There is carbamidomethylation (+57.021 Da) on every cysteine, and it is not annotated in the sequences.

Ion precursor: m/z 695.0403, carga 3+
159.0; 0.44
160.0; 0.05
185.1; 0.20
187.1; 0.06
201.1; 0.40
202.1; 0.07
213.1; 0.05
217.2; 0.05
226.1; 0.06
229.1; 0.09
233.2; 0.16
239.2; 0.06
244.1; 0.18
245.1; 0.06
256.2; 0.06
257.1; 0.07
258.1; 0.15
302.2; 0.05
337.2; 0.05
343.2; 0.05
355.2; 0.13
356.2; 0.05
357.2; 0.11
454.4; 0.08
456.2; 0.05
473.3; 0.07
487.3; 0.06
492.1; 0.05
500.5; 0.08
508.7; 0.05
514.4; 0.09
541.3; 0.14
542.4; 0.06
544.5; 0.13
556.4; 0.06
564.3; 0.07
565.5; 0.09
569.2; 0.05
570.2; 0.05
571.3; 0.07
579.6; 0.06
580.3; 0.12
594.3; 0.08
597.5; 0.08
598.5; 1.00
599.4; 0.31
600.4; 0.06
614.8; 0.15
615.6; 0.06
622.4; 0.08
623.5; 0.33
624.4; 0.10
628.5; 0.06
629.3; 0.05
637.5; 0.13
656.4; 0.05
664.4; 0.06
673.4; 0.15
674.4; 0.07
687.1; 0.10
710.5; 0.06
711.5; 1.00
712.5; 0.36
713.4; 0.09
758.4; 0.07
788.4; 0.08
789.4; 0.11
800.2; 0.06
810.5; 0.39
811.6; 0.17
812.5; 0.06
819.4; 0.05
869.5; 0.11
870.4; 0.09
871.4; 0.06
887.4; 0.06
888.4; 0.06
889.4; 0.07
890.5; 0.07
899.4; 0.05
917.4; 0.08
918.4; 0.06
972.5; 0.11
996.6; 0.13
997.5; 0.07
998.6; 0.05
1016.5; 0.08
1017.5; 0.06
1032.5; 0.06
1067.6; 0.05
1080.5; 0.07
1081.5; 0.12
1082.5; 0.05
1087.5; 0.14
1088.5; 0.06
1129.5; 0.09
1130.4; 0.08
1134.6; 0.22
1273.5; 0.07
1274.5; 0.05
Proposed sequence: DIQQHK(+8)EEAWVIGSVVAR(+10)
Posterior probability: 99%
Elemental formula: C79[13C]12H145N21[15N]6O28
Precursor mass error: +0.7 ppm
Cleavages seen: 15 of 17
Protein's organism: Homo sapiens
Precursor neutral mass: 2082.099 Da
Annotated peaks: 159.0 imm W, 185.1 y_1, 201.1 a_2, 229.1 b_2, 239.2 y_2-17, 256.2 y_2, 337.2 y_3-18, 355.2 y_3, 357.2 b_3, 454.4 y_4, 541.3 y_5, 542.4 y_5 iso1, 544.5 b_9(2+), 580.3 y_6-18, 594.3 a_5, 598.5 y_6, 599.4 y_6 iso1, 622.4 b_5, 637.5 b_10(2+), 687.1 b_11(2+), 711.5 y_7, 712.5 y_7 iso1, 758.4 b_6, 810.5 y_8, 811.6 y_8 iso1, 869.5 b_7-18, 887.4 b_7, 996.6 y_9, 997.5 y_9 iso1, 1016.5 b_8, 1017.5 b_8 iso1, 1067.6 y_10, 1087.5 b_9, 1088.5 b_9 iso1, 1273.5 b_10, 1274.5 b_10 iso1

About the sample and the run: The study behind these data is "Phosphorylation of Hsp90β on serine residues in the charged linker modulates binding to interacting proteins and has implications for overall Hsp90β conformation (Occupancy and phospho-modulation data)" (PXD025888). The sample under study is from Homo sapiens. Spectra from Orbitrap Fusion. Fragments were measured at unit resolution, so match them within 0.5 m/z.